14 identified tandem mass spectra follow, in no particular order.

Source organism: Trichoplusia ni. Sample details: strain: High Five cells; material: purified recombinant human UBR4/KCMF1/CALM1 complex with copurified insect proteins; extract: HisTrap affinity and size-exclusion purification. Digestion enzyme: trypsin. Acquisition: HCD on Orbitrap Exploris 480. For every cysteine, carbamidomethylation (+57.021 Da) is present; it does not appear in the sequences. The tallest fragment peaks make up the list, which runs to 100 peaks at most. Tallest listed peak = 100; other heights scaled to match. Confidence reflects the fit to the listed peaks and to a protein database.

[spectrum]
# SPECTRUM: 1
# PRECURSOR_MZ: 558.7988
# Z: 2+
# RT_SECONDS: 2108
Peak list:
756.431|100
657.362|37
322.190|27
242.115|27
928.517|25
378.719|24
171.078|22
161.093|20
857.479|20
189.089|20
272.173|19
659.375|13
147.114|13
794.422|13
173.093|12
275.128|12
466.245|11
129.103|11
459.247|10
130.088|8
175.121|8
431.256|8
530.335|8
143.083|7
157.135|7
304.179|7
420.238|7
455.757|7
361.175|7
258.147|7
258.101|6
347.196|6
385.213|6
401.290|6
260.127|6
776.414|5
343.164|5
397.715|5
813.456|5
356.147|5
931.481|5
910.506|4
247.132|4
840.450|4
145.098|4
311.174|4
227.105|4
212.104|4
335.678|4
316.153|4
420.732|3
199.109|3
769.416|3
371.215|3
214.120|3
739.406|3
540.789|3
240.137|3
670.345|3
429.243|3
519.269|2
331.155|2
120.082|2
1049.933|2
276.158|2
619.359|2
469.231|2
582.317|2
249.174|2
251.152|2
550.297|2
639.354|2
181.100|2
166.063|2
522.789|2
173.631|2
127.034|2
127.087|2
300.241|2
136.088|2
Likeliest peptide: STATPEELIR
Assignment confidence: 99%
Mods: none
Formula: C47H81N13O18
Error: +0.7 ppm
Share of listed intensity explained: 55%
Backbone bonds with an ion: 7 of 9
Peak assignments:
int. TA-CO 145.098
a2 161.093
b2-H2O 171.078
int. TA 173.093
y1 175.121
int. TP-H2O 181.100
b2 189.089
int. TP 199.109
int. PE 227.105
b3-H2O 242.115
b3 260.127
b4-H2O 343.164
int. PEE 356.147
b4 361.175
y6 2+ 378.719
y3 401.290
y7-H2O 2+ 420.238
y7-NH3 2+ 420.732
y7 2+ 429.243
y8-H2O 2+ 455.757
int. PEEL 469.231
y4 530.335
int. PEELI 582.317
y5 659.375
y6-NH3 739.406
y6 756.431
y7-NH3 840.450
y7 857.479
y8-H2O 910.506
y8 928.517

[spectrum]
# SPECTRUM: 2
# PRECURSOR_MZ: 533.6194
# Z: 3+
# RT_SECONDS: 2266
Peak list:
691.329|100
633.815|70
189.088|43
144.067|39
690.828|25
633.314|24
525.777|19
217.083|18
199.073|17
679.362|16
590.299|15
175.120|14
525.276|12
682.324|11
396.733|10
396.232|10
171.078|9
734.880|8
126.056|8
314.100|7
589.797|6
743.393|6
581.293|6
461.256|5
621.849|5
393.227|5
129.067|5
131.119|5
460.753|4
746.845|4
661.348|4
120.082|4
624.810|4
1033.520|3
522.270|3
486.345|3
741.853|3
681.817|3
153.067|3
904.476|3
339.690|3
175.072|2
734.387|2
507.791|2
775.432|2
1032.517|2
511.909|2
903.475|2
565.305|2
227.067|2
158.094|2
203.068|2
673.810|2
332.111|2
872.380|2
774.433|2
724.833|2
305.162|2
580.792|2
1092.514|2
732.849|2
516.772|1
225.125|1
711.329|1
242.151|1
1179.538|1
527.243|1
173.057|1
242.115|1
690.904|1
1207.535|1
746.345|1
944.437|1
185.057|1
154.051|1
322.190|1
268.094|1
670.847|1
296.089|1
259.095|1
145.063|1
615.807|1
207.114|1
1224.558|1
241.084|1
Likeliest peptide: LQDIDREAGDVLVR
Assignment confidence: 90%
Mods: none
Formula: C67H115N21O24
Error: -3.8 ppm
Share of listed intensity explained: 10%
Backbone bonds with an ion: 7 of 13
Peak assignments:
y1-NH3 158.094
y1 175.120
b2-NH3 225.125
b2 242.151
y4 486.345
y9 2+ 507.791
y10 2+ 565.305
y11 2+ 621.849
y12-NH3 2+ 670.847
y12 2+ 679.362
y13-H2O 2+ 734.387
y13-NH3 2+ 734.880
y13 2+ 743.393

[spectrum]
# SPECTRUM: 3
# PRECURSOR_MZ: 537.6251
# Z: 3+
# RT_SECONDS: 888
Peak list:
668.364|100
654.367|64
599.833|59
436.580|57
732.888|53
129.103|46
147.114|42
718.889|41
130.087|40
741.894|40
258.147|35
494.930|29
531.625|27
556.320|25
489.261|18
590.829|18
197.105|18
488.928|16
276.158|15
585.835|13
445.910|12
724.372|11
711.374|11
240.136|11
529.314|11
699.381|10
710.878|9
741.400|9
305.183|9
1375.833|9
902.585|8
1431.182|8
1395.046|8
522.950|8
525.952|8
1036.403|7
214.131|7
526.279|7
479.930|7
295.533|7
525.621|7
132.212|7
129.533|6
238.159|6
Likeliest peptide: GRTITPVRTESHEK
Assignment confidence: 90%
Mods: none
Formula: C67H115N23O23
Error: -0.1 ppm
Share of listed intensity explained: 54%
Backbone bonds with an ion: 6 of 13
Peak assignments:
y1-H2O 129.103
y1-NH3 130.087
y1 147.114
b2-NH3 197.105
b2 214.131
y2-H2O 258.147
y2 276.158
b5 529.314
precursor-H2O 3+ 531.625
b10 2+ 556.320
b11-H2O 2+ 590.829
b11 2+ 599.833
b12 2+ 668.364
y12 2+ 699.381
b13-NH3 2+ 724.372
b13 2+ 732.888

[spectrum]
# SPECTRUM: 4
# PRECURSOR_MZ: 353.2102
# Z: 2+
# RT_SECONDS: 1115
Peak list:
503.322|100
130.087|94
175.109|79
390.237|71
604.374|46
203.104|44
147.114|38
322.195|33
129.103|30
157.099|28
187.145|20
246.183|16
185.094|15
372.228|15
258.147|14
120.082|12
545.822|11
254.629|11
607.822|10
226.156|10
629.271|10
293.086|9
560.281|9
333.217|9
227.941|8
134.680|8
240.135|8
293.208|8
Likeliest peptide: TTIGSVK
Assignment confidence: 99%
Mods: none
Formula: C30H56N8O11
Error: -1.4 ppm
Share of listed intensity explained: 75%
Backbone bonds with an ion: 6 of 6
Peak assignments:
y1-H2O 129.103
y1-NH3 130.087
y1 147.114
a2 175.109
b2-H2O 185.094
b2 203.104
int. IGS-H2O 240.135
y2 246.183
int. IGS 258.147
y3 333.217
y4-H2O 372.228
y4 390.237
y5 503.322
y6 604.374

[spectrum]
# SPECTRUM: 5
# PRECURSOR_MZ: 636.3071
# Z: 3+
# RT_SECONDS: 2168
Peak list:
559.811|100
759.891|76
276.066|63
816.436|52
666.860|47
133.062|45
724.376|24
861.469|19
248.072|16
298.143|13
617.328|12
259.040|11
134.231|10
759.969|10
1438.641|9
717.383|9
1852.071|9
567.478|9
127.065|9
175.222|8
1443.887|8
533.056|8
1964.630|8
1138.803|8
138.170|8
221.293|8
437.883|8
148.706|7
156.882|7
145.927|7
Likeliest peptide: DCIADVDTRPAYQNLR
Assignment confidence: 90%
Mods: only the fixed ones
Formula: C79H127N25O28S
Error: -0.4 ppm
Share of listed intensity explained: 65%
Backbone bonds with an ion: 7 of 15
Peak assignments:
a2 248.072
b2 276.066
y9 2+ 559.811
y10 2+ 617.328
y11 2+ 666.860
y12 2+ 724.376
y13 2+ 759.891
y14 2+ 816.436
y7 861.469

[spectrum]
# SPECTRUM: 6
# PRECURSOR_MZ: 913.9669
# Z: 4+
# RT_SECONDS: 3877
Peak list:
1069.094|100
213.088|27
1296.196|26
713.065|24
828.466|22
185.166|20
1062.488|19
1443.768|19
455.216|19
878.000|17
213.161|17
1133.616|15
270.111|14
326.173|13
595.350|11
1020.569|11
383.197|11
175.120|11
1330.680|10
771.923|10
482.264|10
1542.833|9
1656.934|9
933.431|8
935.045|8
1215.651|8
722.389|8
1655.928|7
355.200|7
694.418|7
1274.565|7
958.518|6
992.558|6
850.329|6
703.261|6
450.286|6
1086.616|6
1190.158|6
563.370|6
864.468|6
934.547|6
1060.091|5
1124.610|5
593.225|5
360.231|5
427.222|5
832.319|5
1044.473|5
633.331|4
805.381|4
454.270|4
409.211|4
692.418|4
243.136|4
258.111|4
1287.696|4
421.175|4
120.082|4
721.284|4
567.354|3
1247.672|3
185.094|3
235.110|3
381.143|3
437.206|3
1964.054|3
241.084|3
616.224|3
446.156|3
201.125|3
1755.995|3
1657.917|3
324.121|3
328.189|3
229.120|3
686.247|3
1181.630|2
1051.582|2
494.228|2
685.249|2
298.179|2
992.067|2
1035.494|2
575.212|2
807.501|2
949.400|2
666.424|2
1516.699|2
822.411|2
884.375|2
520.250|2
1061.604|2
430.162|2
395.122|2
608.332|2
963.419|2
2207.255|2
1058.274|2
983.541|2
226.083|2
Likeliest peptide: IVFSGEGDQEPDLEPGDLVLVLDEKEHEIFKR
Assignment confidence: 99%
Mods: none
Formula: C163H254N40O55
Error: +2.1 ppm
Share of listed intensity explained: 82%
Backbone bonds with an ion: 24 of 31
Peak assignments:
imm(F) 120.082
y1 175.120
int. PD-CO 185.094
a2 185.166
int. DL-CO 201.125
int. PD 213.088
b2 213.161
int. DL 229.120
int. FS 235.110
int. LE 243.136
int. QE 258.111
int. PGD 270.111
int. PDL 326.173
int. DLV 328.189
b3 360.231
int. PGDL 383.197
int. FSGE 421.175
int. EGDQ 430.162
y3 450.286
int. EPDL 455.216
int. PGDLV 482.264
y4 563.370
int. PGDLVL 595.350
y9 2+ 608.332
b6 633.331
y5 692.418
y18 3+ 713.065
y11 2+ 722.389
y12 2+ 771.923
b8 805.381
y13 2+ 828.466
y22 3+ 864.468
y14 2+ 878.000
b9 933.431
y15 2+ 934.547
y15 2+ M+1 935.045
y7 958.518
y16-NH3 2+ 983.541
y17 2+ 1020.569
b10-H2O 1044.473
y18-H2O 2+ 1060.091
b10 1062.488
y18 2+ 1069.094
y8 1086.616
y19-H2O 2+ 1124.610
y19 2+ 1133.616
y20 2+ 1190.158
y9 1215.651
y21 2+ 1247.672
b12 1274.565
y22-NH3 2+ 1287.696
y22 2+ 1296.196
y10 1330.680
y11 1443.768
b14 1516.699
y12 1542.833
y13 1655.928
y13 M+1 1656.934

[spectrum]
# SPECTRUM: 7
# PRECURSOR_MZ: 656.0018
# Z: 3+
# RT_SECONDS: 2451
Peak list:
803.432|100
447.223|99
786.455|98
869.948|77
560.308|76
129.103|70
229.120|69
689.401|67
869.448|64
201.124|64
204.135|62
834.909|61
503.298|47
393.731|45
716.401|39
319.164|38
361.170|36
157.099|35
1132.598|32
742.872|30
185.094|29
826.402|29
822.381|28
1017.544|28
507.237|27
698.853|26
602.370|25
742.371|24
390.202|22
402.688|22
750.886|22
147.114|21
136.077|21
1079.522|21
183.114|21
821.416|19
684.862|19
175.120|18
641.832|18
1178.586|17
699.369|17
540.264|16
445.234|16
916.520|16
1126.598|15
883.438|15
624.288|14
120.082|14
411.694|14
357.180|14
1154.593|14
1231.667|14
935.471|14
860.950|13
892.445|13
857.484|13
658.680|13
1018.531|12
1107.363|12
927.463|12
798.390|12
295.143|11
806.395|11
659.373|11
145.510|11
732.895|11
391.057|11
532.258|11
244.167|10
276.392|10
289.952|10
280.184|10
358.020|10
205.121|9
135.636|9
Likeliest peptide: IDPSQGHVDTISGVLGADGK
Assignment confidence: 99%
Mods: none
Formula: C83H136N24O31
Error: +1.6 ppm
Share of listed intensity explained: 45%
Backbone bonds with an ion: 14 of 19
Peak assignments:
y1-H2O 129.103
y1 147.114
a2 201.124
y2 204.135
b2 229.120
y3 319.164
int. LGAD 357.180
y4 390.202
y5 447.223
int. PSQGH 507.237
y6 560.308
y7 659.373
y14 2+ 684.862
y8-NH3 699.369
y8 716.401
y9 803.432
y18 2+ 869.448
y18 2+ M+1 869.948
y10 916.520
y12 1132.598
y13 1231.667

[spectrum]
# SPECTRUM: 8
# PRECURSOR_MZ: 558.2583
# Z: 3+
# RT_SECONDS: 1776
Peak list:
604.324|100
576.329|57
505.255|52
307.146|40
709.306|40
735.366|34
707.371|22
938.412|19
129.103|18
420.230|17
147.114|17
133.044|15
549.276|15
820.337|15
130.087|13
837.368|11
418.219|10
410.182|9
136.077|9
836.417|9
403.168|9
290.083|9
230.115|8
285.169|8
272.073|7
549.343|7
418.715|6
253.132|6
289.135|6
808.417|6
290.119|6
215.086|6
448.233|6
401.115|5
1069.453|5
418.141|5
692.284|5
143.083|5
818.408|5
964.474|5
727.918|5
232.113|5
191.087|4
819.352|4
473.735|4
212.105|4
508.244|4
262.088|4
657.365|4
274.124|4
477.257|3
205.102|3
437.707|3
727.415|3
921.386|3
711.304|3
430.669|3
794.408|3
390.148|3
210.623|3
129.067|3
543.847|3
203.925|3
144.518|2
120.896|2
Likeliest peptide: RQYGVMTQCELCK
Assignment confidence: 99%
Mods: only the fixed ones
Formula: C68H113N21O22S3
Error: -0.0 ppm
Share of listed intensity explained: 88%
Backbone bonds with an ion: 11 of 12
Peak assignments:
y1-H2O 129.103
y1-NH3 130.087
imm(C(cam)) 133.044
imm(Y) 136.077
y1 147.114
int. TQ-H2O 212.105
int. TQ 230.115
b4 2+ 253.132
int. CE-CO 262.088
int. CE-H2O 272.073
int. LC 274.124
b2 285.169
y2-H2O 289.135
int. CE 290.083
y2-NH3 290.119
y2 307.146
int. TQC 390.148
int. CEL 403.168
y6-H2O 2+ 410.182
int. QCE 418.141
b7 2+ 418.715
y3 420.230
b3 448.233
b8-H2O 2+ 473.735
a4 477.257
b4 505.255
y4 549.276
a5 576.329
b5 604.324
y5-NH3 692.284
a6 707.371
y5 709.306
b6 735.366
a7 808.417
b7-H2O 818.408
y6-H2O 819.352
y6-NH3 820.337
b7 836.417
y6 837.368
y7-NH3 921.386
y7 938.412
b8 964.474
y8 1069.453

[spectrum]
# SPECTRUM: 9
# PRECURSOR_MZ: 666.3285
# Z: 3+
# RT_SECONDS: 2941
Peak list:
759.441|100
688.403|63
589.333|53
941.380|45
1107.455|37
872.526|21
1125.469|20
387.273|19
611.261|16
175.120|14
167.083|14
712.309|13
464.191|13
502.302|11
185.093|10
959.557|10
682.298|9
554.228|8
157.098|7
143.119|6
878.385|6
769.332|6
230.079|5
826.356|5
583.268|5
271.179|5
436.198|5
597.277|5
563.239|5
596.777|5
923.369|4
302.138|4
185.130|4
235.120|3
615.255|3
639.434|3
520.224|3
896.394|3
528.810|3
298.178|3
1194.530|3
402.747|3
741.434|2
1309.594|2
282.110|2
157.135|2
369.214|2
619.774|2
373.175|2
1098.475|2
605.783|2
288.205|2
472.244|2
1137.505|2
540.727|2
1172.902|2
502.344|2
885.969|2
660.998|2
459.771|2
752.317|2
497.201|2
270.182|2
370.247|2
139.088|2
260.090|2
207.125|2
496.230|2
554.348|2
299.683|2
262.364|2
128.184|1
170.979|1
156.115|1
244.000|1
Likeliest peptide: DNPHFASGDPSIAVSDVLR
Assignment confidence: 99%
Mods: none
Formula: C86H133N25O30
Error: -0.7 ppm
Share of listed intensity explained: 86%
Backbone bonds with an ion: 16 of 18
Peak assignments:
int. PS-CO 157.098
int. IA-CO 157.135
int. PS-H2O 167.083
y1 175.120
int. PS 185.093
int. IA 185.130
int. PH-CO 207.125
b2 230.079
int. PH 235.120
int. SGD 260.090
y2-NH3 271.179
y2 288.205
int. PSI 298.178
int. VSD 302.138
int. PSIA 369.214
y3-NH3 370.247
int. AVSD 373.175
y3 387.273
a4 436.198
b4 464.191
int. NPHF 496.230
y4 502.302
y10 2+ 528.810
b11-H2O 2+ 554.228
b11 2+ 563.239
a5 583.268
y5 589.333
b5 611.261
b12 2+ 619.774
b6 682.298
y6 688.403
y7-H2O 741.434
y7 759.441
b7 769.332
b8 826.356
y8 872.526
b9-H2O 923.369
b9 941.380
y9 959.557
b11-H2O 1107.455
b11 1125.469
b13 1309.594

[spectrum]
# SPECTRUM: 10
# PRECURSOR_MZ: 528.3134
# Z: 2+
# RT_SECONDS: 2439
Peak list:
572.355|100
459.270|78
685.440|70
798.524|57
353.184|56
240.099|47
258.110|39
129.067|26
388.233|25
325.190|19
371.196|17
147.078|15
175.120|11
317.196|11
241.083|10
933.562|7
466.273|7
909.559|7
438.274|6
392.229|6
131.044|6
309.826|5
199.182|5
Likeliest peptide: EQLLLAAAAR
Assignment confidence: 99%
Mods: none
Formula: C46H82N14O14
Error: -1.2 ppm
Share of listed intensity explained: 85%
Backbone bonds with an ion: 7 of 9
Peak assignments:
y1 175.120
b2-H2O 240.099
b2-NH3 241.083
b2 258.110
y3 317.196
b3-H2O 353.184
b3 371.196
y4 388.233
y5 459.270
b4-H2O 466.273
y6 572.355
y7 685.440
y8 798.524
y9-NH3 909.559

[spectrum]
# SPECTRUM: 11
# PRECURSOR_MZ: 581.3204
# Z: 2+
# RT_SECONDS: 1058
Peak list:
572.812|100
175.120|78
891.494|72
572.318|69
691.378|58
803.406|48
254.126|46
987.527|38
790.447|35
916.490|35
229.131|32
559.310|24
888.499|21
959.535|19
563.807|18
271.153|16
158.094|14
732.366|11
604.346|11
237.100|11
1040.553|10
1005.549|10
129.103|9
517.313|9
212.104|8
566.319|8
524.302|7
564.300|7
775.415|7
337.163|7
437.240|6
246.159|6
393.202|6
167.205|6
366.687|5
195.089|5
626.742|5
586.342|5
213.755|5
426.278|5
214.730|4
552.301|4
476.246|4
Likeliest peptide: NRTVSSSAIAR
Assignment confidence: 99%
Mods: none
Formula: C46H84N18O17
Error: +0.1 ppm
Share of listed intensity explained: 82%
Backbone bonds with an ion: 10 of 10
Peak assignments:
y1-NH3 158.094
y1 175.120
y2-NH3 229.131
y2 246.159
b2-NH3 254.126
b2 271.153
b7 2+ 366.687
b8-H2O 2+ 393.202
y5 517.313
y10 2+ 524.302
precursor-H2O 2+ 572.318
precursor-NH3 2+ 572.812
y6 604.346
y7 691.378
b7 732.366
a8 775.415
y8 790.447
b8 803.406
a9 888.499
y9 891.494
b9 916.490
a10 959.535
b10 987.527

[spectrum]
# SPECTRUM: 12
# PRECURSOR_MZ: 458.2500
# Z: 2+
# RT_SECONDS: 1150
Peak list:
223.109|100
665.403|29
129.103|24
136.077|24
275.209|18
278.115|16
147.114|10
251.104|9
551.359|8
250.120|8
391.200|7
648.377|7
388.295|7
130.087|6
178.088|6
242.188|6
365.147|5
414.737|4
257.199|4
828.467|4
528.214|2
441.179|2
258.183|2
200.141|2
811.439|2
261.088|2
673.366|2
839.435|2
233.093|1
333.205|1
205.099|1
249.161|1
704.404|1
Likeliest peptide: SYNYIKK
Assignment confidence: 95%
Mods: none
Formula: C43H66N10O12
Error: -0.8 ppm
Share of listed intensity explained: 95%
Backbone bonds with an ion: 6 of 6
Peak assignments:
y1-H2O 129.103
y1-NH3 130.087
imm(Y) 136.077
y1 147.114
a2 223.109
b2-H2O 233.093
int. IK 242.188
int. YN-CO 250.120
b2 251.104
y2-H2O 257.199
y2-NH3 258.183
y2 275.209
int. YN 278.115
y5 2+ 333.205
b3 365.147
y3 388.295
int. NYI 391.200
y6 2+ 414.737
int. YNY 441.179
b4 528.214
y4 551.359
y5-NH3 648.377
y5 665.403
y6-NH3 811.439
y6 828.467

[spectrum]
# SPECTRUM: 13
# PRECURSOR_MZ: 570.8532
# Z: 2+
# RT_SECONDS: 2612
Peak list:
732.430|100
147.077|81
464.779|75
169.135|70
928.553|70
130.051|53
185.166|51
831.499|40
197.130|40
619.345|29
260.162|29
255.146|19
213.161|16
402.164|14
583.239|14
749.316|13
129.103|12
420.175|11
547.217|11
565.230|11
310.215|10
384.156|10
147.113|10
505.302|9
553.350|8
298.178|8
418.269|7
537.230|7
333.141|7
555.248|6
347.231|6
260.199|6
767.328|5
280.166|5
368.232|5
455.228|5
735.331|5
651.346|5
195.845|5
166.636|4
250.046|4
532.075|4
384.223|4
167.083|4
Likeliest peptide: VLPVINSASLK
Assignment confidence: 99%
Mods: none
Formula: C52H93N13O15
Error: +0.4 ppm
Share of listed intensity explained: 61%
Backbone bonds with an ion: 9 of 10
Peak assignments:
y1-H2O 129.103
y1 147.113
int. PV-CO 169.135
a2 185.166
int. PV 197.130
b2 213.161
y2 260.199
b3 310.215
y3 347.231
y4 418.269
y9 2+ 464.779
y5 505.302
y6 619.345
y7 732.430
y8 831.499
y9 928.553

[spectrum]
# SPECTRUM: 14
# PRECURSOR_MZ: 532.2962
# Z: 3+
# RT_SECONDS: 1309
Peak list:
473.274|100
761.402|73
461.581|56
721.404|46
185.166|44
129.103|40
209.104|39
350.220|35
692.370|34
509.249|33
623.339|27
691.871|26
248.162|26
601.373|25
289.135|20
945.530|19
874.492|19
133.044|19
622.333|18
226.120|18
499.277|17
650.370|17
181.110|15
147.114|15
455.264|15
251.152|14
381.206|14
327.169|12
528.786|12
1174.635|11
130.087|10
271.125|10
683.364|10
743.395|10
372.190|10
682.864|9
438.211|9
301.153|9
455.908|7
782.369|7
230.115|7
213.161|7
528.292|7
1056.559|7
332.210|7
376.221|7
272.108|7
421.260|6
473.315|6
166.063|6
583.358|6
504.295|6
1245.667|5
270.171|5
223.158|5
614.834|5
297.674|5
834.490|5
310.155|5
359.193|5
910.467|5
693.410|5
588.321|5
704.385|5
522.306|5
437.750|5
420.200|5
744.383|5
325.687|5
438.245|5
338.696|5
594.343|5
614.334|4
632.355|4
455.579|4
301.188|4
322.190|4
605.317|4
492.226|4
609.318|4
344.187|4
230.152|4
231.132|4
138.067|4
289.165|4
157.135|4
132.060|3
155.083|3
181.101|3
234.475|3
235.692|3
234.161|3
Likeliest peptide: VLHATQAICKPQTK
Assignment confidence: 99%
Mods: only the fixed ones
Formula: C69H119N21O20S
Error: +0.4 ppm
Share of listed intensity explained: 85%
Backbone bonds with an ion: 13 of 13
Peak assignments:
y1-H2O 129.103
y1-NH3 130.087
imm(C(cam)) 133.044
y1 147.114
int. HA-CO 181.110
a2 185.166
int. HA 209.104
b2 213.161
int. LH-CO 223.158
int. PQ 226.120
int. TQ 230.115
y2-H2O 230.152
y2-NH3 231.132
y2 248.162
int. LH 251.152
int. CK 289.135
int. ATQ 301.153
y5 2+ 301.188
int. HAT 310.155
int. LHA 322.190
b6 2+ 325.687
int. PQT 327.169
b3-H2O 332.210
b3 350.220
y3-NH3 359.193
int. ATQA 372.190
y3 376.221
y6 2+ 381.206
b4 421.260
y7 2+ 437.750
int. HATQ 438.211
y4-H2O 455.264
y12 3+ 461.581
y4 473.274
y13 3+ 499.277
b5-H2O 504.295
b5 522.306
y9-H2O 2+ 528.292
y9-NH3 2+ 528.786
y5-H2O 583.358
y5 601.373
y11-H2O 2+ 614.334
y11-NH3 2+ 614.834
y11 2+ 623.339
b6-H2O 632.355
b6 650.370
y12-H2O 2+ 682.864
y12-NH3 2+ 683.364
y12 2+ 691.871
y12 2+ M+1 692.370
a7 693.410
b7-NH3 704.385
b7 721.404
y6-H2O 743.395
y6-NH3 744.383
y6 761.402
b8 834.490
y7 874.492
y8 945.530
y9-NH3 1056.559
y10 1174.635
y11 1245.667